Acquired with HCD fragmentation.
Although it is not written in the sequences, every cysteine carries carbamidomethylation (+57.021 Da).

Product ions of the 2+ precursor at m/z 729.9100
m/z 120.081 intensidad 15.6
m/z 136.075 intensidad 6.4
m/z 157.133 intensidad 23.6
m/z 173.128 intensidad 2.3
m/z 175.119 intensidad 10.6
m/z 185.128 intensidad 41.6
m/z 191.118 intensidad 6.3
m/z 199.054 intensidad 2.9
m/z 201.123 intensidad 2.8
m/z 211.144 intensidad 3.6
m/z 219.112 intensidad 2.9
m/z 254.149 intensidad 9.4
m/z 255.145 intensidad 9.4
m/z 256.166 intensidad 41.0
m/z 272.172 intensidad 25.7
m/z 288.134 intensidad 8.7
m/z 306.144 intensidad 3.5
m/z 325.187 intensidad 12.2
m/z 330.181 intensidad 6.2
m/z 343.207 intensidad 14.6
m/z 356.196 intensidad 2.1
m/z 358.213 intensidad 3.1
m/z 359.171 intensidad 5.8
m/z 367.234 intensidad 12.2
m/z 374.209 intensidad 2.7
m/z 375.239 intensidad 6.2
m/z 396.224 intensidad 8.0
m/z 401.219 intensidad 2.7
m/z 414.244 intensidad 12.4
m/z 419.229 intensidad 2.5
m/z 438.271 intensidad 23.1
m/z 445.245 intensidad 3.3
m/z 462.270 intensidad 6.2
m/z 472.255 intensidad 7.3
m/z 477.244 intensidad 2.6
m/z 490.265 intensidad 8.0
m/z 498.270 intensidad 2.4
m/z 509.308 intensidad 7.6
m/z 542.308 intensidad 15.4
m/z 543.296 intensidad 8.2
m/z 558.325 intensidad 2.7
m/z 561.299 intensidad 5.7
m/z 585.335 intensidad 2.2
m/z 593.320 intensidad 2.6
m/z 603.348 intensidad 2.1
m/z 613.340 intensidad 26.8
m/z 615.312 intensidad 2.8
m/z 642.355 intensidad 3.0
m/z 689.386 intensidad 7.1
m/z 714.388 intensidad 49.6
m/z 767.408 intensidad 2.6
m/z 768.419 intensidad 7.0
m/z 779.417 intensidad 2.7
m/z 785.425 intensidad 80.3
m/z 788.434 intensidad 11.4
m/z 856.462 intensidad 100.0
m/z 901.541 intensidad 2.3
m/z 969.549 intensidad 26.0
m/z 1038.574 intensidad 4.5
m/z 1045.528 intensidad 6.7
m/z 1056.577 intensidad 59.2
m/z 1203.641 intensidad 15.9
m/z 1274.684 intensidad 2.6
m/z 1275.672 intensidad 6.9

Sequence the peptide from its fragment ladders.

At charge 2+, a precursor m/z of 729.9100 gives a neutral mass of 1457.805 Da.

y ions, from the C-terminus, starting at water plus a proton (19.018):
y1 175.119: +156.101 = R
y2 272.172: +97.053 = P
y3 343.207: +71.035 = A
y4 414.244: +71.037 = A
y5 542.308: +128.064 = Q
y6 613.340: +71.032 = A
y7 714.388: +101.048 = T
y8 785.425: +71.037 = A
y9 856.462: +71.037 = A
y10 969.549: +113.087 = L/I
y11 1056.577: +87.028 = S
y12 1203.641: +147.064 = F
y13 1274.684: +71.043 = A
Last y ion to MH+: 184.13 = a mass that would fit A + L/I

Beginning at a proton (1.007), read the b ions from the N-terminus:
b2 185.128: +184.121 = a mass that would fit A + L/I
b3 256.166: +71.038 = A
b5 490.265: +234.099 = a mass that would fit A + Y, or F + S, or H + P
b6 603.348: +113.083 = L/I

The steps fix [184.121]AFSLAATAQAAPR, where a mass stands for residues that they leave open. L = Leu or Ile.

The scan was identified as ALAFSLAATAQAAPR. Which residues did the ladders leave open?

The gap of 184.121 is AL, calculated 184.121.
Total: 1457.799 Da calculated, 1457.805 Da from the precursor.

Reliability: 0.99
Fragment annotation:
120.081,imm. F
157.133,a_2
173.128,internal SL-CO
175.119,y_1
185.128,b_2
191.118,internal AF-CO
201.123,internal SL
219.112,internal AF
255.145,y_2-NH3
256.166,b_3
272.172,y_2
288.134,internal AFS-H2O
306.144,internal AFS
343.207,y_3
414.244,y_4
419.229,internal LAFS
462.270,a_5
472.255,b_5-H2O
490.265,b_5
542.308,y_5
585.335,b_6-H2O
593.320,y_12-H2O²⁺
603.348,b_6
613.340,y_6
714.388,y_7
767.408,y_8-H2O
785.425,y_8
856.462,y_9
969.549,y_10
1038.574,y_11-H2O
1056.577,y_11
1203.641,y_12
1274.684,y_13